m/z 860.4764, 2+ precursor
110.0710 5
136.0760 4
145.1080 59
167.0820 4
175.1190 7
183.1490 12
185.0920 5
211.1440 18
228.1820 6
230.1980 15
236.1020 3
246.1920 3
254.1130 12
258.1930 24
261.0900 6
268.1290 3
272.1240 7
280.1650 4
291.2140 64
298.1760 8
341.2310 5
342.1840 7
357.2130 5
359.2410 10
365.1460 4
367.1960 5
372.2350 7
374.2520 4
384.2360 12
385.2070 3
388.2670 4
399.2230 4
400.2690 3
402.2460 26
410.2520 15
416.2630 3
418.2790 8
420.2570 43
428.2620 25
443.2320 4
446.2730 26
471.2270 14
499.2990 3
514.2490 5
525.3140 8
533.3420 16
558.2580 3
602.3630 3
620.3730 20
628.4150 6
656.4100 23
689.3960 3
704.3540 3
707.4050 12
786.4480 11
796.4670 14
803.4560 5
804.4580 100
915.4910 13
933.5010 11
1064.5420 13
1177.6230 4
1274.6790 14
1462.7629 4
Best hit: [+144.1021]-ITSPLMEPSSIEK[+144.1021]
ID confidence: 0.99
Also possible: none in contention
PTMs: an iTRAQ 4-plex tag on the N-terminus and an iTRAQ 4-plex tag on K13; Molecular formula: C70[13C]6H130N16[15N]2O24S; Monoisotopic mass: 1718.9368 Da; Precursor mass error: +0.8 ppm; Matched intensity: 84%; Backbone bonds with an ion: 12 of 12; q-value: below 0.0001; From protein: Proteasome subunit alpha type-5 (Psma5, Q9Z2U1); Protein positions: 54-66; Species: Mus musculus; Neutral mass: 1718.938 Da
Ions assigned: y1 291.2140, y2 420.2570, y3 533.3420, y4 620.3730, y5 707.4050, y6 804.4580, y7 933.5010, y8 1064.5420, y9 1177.6230, y10 1274.6790, y12 1462.7629, b1 258.1930, b2 359.2410, b3 446.2730, b5 656.4100, y2-H2O 402.2460, y4-H2O 602.3630, y5-H2O 689.3960, y6-H2O 786.4480, y7-H2O 915.4910, b2-H2O 341.2310, b3-H2O 428.2620, b4-H2O 525.3140, a1 230.1980, a3 418.2790, a5 628.4150, int(SP-H2O) 167.0820, int(PL-CO) 183.1490, int(SP) 185.0920, int(PL) 211.1440, int(PSS-H2O) 254.1130, int(ME) 261.0900, int(PSS) 272.1240, int(SPL-H2O) 280.1650, int(SPL) 298.1760, int(PLM) 342.1840, int(PSSI) 385.2070, int(TSPL) 399.2230, int(PLME) 471.2270, int(PSSIE) 514.2490, intact tag 145.1080

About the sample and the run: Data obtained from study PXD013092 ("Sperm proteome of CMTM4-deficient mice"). The sample material stems from Mus musculus. Sample details: material: sperm; itraq mix: Cmtm4 knockout and wild type. The protease used was trypsin. The experiment used Q Exactive as its mass spectrometer.